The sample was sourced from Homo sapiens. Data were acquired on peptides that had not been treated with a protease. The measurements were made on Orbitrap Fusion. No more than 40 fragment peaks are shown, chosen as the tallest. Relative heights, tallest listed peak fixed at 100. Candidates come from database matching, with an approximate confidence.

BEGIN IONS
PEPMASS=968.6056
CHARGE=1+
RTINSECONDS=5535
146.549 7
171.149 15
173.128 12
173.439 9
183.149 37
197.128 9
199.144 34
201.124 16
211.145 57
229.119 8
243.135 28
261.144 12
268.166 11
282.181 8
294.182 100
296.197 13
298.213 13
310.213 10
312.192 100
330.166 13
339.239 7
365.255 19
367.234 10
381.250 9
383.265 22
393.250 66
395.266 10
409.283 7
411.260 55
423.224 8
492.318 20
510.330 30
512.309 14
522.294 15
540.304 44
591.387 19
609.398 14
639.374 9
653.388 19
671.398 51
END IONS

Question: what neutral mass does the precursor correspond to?
The neutral mass is 967.598 Da, from (m/z − 1.00728) × 1.

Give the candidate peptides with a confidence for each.
VVVPLTVEL 99%

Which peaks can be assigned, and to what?
171.149,a2
199.144,b2
243.135,y2-H2O
261.144,y2
298.213,b3
395.266,b4
591.387,b6-H2O
609.398,b6
653.388,y6-H2O
671.398,y6

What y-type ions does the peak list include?
y2 and y6.